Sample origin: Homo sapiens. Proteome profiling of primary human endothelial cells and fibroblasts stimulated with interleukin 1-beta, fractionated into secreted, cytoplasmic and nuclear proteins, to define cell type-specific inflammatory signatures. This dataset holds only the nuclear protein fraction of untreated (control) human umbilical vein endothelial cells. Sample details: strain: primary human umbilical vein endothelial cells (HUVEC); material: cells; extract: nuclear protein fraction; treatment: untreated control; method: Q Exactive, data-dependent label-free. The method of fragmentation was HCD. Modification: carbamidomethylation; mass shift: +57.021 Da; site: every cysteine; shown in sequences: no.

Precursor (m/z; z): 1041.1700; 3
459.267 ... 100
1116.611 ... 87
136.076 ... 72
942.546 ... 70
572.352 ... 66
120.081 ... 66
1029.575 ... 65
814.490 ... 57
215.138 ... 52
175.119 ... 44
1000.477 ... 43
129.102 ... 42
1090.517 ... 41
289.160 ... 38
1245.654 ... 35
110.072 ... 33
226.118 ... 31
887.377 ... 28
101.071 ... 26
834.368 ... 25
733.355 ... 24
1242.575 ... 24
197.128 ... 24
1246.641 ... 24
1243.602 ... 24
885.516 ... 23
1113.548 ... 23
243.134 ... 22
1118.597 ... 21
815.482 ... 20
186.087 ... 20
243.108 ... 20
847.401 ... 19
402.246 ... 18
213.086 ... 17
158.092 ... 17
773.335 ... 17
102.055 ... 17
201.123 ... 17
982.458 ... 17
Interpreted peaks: y3 289.160 | y5 459.267 | y9 814.490 | y10 885.516 | y11 942.546 | y12 1029.575 | y13 1116.611 | y14 1245.654 | b2 243.134 | b6 773.335 | b7 887.377 | b8 1000.477 | b9 1113.548 | b10 1242.575 | b8-H2O 982.458 | a1 102.055 | a2 215.138 | int GQ-CO 158.092 | int GQ 186.087 | int GGQ 243.108 | immonium Q 101.071 | immonium H 110.072 | immonium F 120.081 | immonium Y 136.076
Candidate sequences:
- EIETYHNLLEGGQEDFESSGAGKIGLGGRG picked at isotope +1 [0.90]
Modified residues: none; Matched intensity: 68%; Protein's organism: Homo sapiens; Measured neutral mass: 3120.488 Da (M+1 peak)